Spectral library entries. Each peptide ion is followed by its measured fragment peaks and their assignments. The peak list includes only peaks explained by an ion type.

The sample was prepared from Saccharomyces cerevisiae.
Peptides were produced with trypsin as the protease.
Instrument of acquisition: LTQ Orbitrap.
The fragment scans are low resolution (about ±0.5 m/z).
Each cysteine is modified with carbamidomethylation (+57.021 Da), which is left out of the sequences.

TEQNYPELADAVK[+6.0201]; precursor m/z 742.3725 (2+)
424.79:4 y8^2+
473.38:4 b4
618.42:34 b5-H2O or y11-H2O^2+
622.43:5 y6
627.29:35 y11^2+
636.35:39 b5
715.35:11 b6-H2O
716.17:5 b6-H2O 13C
848.55:100 y8
1011.63:16 y9
1125.57:15 y10
1253.76:7 y11
Confidence in the match: confident, 99%

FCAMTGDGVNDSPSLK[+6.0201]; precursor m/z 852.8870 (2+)
308.10:18 b2
379.14:30 b3
450.33:34 y4
462.12:17 y9^2+
510.39:13 b4 or y10-H2O^2+
537.42:29 y5
593.16:12 b5-H2O
652.55:15 y6
690.46:14 y14-H2O^2+
699.57:18 y14^2+
765.43:34 b7-H2O
766.49:86 y7
783.35:27 b7
822.17:12 b8-H2O
921.47:40 b9-H2O
922.48:84 y9
939.41:17 b9
1037.75:26 y10
1094.70:100 y11
1168.39:30 b11
1195.80:83 y12
1237.32:24 b12-H2O
1255.42:25 b12
1326.55:45 y13
1379.65:12 y14-H2O
1397.70:71 y14
Confidence in the match: confident, 99%

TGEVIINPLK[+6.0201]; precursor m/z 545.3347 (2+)
288.15:21 b3
359.18:8 a4
363.19:18 y3
369.30:6 b4-H2O
387.21:42 b4
466.30:4 y8^2+
472.27:10 a5
477.44:37 y4
482.27:9 b5-H2O
500.26:42 b5
536.20:28 precursor-H2O^2+
590.36:71 y5
595.40:6 b6-H2O
613.23:24 b6
703.46:100 y6
704.55:5 y6 13C
709.32:6 b7-H2O
727.39:6 b7
802.54:43 y7
803.52:4 y7 13C
931.56:7 y8
Confidence in the match: confident, 99%